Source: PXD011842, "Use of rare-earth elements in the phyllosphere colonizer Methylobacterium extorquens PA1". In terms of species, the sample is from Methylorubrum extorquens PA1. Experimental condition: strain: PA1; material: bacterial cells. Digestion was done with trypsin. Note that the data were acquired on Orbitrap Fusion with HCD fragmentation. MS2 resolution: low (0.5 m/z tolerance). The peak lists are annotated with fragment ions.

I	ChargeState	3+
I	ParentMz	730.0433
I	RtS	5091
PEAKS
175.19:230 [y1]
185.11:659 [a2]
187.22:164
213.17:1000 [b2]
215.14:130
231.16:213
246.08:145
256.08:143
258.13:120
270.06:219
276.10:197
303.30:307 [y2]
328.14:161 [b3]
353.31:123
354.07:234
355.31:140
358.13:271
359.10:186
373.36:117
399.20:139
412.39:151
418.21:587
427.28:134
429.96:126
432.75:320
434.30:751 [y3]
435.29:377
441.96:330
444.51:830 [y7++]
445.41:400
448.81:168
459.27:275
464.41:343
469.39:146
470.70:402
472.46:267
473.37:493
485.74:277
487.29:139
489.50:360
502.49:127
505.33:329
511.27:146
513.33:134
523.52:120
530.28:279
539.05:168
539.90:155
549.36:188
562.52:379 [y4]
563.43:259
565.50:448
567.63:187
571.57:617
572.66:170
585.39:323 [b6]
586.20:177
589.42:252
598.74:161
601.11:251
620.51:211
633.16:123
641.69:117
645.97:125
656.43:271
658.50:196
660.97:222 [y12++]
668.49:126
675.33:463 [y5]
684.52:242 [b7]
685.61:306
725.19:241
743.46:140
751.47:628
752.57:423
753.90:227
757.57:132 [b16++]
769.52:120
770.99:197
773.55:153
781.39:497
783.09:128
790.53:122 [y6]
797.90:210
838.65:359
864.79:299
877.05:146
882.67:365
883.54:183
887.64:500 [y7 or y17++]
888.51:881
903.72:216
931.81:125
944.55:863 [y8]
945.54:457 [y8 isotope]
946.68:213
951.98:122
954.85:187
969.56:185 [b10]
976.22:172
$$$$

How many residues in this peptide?
Number of residues: 21.

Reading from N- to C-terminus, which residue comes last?
The residue is arginine (R).

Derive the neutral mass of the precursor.
M = (m/z − 1.00728) × 3 = 2187.108 Da.

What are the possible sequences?
LVDSAVVLATSGMGPDLQMQR
Estimated confidence: 99%
Next best: none found